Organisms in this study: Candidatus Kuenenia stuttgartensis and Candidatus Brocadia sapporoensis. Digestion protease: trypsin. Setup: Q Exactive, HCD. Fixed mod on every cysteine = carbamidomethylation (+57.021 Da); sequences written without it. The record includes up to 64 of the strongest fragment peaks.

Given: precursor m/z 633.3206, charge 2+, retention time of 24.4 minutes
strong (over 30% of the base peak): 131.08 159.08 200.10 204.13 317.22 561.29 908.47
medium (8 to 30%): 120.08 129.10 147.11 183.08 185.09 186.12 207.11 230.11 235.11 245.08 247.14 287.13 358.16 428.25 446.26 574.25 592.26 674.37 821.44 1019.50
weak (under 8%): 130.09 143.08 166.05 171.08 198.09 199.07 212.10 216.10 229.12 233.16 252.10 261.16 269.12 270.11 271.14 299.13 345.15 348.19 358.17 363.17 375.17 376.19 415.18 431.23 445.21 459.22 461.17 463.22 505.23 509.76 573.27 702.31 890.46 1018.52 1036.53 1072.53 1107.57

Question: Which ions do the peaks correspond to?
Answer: 159.08 -> b2+ | 131.08 -> a2+ | 908.47 -> y8+ | 204.13 -> y2+ | 200.10 -> int(AQ) | 561.29 -> y5+ | 317.22 -> y3+ | 230.11 -> b3+ | 674.37 -> y6+ | 821.44 -> y7+ | 358.16 -> int(IDE) | 446.26 -> y4+ | 129.10 -> y1-H2O+ | 1019.50 -> y9-NH3+ | 120.08 -> Imm-F | 245.08 -> int(DE) | 147.11 -> y1+ | 235.11 -> int(SF) | 428.25 -> y4-H2O+ | 186.12 -> y2-H2O+ | 207.11 -> int(SF-CO) | 287.13 -> int(AQS) | 130.09 -> y1-NH3+ | 198.09 -> int(QS-H2O) | 376.19 -> int(FID) | 1107.57 -> y10+ | 505.23 -> int(FIDE) | 463.22 -> int(SFID) | 509.76 -> y9-H2O++ | 143.08 -> int(AA) | 212.10 -> b3-H2O+ | 269.12 -> int(AQS-H2O) | 216.10 -> int(QS) | 233.16 -> int(FI-CO) | 229.12 -> int(ID) | 348.19 -> int(SFI) | 1036.53 -> y9+ | 890.46 -> y8-H2O+ | 358.17 -> b4+ | 261.16 -> int(FI) | 271.14 -> int(AAQ) | 363.17 -> int(QSF) | 415.18 -> int(DELG) | 345.15 -> int(QSF-H2O) | 445.21 -> b5+ | 1018.52 -> y9-H2O+

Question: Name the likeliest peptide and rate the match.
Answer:
1) SAAQSFIDELGK (99%)